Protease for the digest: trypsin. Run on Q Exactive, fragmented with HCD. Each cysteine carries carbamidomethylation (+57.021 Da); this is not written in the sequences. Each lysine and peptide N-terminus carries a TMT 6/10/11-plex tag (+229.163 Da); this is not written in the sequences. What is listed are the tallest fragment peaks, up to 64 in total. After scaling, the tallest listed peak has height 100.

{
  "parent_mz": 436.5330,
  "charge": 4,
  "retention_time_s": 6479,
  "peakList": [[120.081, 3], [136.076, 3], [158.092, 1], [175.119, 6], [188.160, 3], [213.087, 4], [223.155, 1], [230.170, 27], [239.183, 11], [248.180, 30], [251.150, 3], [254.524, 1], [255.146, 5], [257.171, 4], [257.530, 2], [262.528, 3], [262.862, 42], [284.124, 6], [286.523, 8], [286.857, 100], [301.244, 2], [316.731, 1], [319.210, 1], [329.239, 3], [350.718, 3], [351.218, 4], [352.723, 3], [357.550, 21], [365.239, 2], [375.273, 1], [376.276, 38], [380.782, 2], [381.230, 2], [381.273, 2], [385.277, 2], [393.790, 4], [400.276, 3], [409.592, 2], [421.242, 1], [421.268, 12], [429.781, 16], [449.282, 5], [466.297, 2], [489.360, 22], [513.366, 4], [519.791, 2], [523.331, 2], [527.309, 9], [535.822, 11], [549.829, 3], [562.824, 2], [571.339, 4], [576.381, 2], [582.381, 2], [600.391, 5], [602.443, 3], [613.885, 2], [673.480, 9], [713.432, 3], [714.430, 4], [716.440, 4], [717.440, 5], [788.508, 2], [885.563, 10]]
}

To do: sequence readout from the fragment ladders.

The 4+ precursor at m/z 436.5330 corresponds to a neutral mass of 1742.103 Da.

y series, read from the C-terminus, beginning at water plus a proton (19.018):
y1 376.276: +357.258 = K(+229.16)
y2 489.360: +113.084 = L/I
y3 602.443: +113.083 = L/I
y4 673.480: +71.037 = A
y5 788.508: +115.028 = D
y6 885.563: +97.055 = P
Difference between MH+ and the last y ion: 857.55 = a gap that this step does not resolve

Combined: [857.55]PDALLK. These steps give only the mass of each gap. Mass does not tell L from I, so L stands for either.

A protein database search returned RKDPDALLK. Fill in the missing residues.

- [TMT6plex]-RK[TMT6plex]D: calculated 857.549, observed 857.55
Whole peptide: calculated 1742.102 Da, measured 1742.103.

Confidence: 0.99
Annotated peaks:
m/z 213.087: internal DP
m/z 230.170: cleaved tag
m/z 284.124: internal PDA
m/z 286.857: b3^3
m/z 319.210: b4^3
m/z 357.550: b5^3
m/z 376.276: y1
m/z 381.230: b6^3
m/z 421.268: b3-NH3^2
m/z 429.781: b3^2
m/z 489.360: y2
m/z 527.309: b5-NH3^2
m/z 535.822: b5^2
m/z 562.824: b6-NH3^2
m/z 571.339: b6^2
m/z 602.443: y3
m/z 673.480: y4
m/z 788.508: y5
m/z 885.563: y6